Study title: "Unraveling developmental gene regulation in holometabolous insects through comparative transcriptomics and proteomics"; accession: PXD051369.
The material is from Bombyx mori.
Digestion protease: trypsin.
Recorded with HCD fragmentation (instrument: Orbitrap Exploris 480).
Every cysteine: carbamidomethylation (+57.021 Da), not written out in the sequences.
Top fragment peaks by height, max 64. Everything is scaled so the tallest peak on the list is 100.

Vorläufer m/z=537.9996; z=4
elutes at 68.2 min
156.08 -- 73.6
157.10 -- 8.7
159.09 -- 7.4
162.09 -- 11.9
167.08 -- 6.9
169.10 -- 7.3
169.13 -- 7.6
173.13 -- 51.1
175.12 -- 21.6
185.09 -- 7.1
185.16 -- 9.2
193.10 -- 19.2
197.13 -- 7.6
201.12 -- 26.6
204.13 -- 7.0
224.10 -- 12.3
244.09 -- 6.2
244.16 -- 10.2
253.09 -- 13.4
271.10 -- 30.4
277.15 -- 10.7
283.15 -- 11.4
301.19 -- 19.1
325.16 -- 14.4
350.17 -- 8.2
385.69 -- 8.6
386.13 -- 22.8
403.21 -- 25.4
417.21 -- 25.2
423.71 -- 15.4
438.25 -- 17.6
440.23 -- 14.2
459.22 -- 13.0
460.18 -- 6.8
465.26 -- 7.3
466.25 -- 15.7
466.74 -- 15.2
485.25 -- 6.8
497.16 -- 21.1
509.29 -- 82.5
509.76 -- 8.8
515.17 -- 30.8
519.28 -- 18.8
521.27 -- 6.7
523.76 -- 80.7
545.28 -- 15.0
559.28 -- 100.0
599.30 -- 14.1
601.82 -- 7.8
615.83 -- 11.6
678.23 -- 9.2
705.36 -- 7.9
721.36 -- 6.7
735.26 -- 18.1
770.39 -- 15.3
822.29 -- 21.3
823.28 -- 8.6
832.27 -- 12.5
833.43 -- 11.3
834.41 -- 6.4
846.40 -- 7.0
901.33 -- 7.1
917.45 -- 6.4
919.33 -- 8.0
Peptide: SLFHNPHVNALPSGYEDDH [0.99]
Elemental formula: C95H133N27O31
Theoretical neutral mass: 2147.9661 Da
Precursor mass error: +1.5 ppm
Protein match: Cytochrome c oxidase subunit (A9XIJ9)
Residues: 90-108
Observed mass: 2147.969 Da
Order taken from the database: S1-L2, F3-H4, P6-H7
Peak labels: y1 156.08; y2 271.10; y3 386.13; y4 515.17; y5 678.23; y6 735.26; y7 822.29; y8²⁺ 460.18; b2 201.12; b4 485.25; b5 599.30; b7²⁺ 417.21; b8²⁺ 466.74; b9²⁺ 523.76; b10²⁺ 559.28; b11²⁺ 615.83; y2-H2O 253.09; y4-H2O 497.16; y8-H2O 901.33; a2 173.13; internal PS-CO 157.10; internal PS-H2O 167.08; internal PS 185.09